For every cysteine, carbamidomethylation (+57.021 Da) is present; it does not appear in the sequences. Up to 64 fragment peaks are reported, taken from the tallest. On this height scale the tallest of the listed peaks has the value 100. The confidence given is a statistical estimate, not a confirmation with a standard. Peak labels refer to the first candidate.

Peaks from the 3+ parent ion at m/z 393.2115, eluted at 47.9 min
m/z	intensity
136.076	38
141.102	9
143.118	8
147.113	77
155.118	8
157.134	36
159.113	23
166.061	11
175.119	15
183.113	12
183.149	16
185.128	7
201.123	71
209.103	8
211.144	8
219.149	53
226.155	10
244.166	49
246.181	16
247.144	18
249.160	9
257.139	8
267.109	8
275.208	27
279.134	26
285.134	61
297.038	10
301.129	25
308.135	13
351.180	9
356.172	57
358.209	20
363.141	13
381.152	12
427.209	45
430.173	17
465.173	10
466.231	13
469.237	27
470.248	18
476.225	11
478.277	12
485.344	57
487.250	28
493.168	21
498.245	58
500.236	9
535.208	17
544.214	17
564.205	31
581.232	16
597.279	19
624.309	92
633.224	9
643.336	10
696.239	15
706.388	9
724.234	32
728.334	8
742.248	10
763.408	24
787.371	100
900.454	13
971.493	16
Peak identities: 147.113 (y1), 244.166 (y2), 478.277 (y4), 706.388 (y6), 226.155 (y2-H2O)
Possible sequences:
#1 SPSSLDLPHPK (very likely)
Molecular formula: C52H84N14O17; Explained intensity: 10%; Bond coverage: 4 of 10; Source protein: Peptidase S1 domain-containing protein (g.5114, A0A1B6F5H9)

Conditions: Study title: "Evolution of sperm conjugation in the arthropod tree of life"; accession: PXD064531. Sample conditions: organism: Cuerna striata; material: spermatostyles (pooled from several males); extract: SDS-PAGE gel slice, in-gel tryptic digest; fraction: gel slice 3. The sample was digested using trypsin. Measurements were performed with Orbitrap Fusion Lumos as the instrument.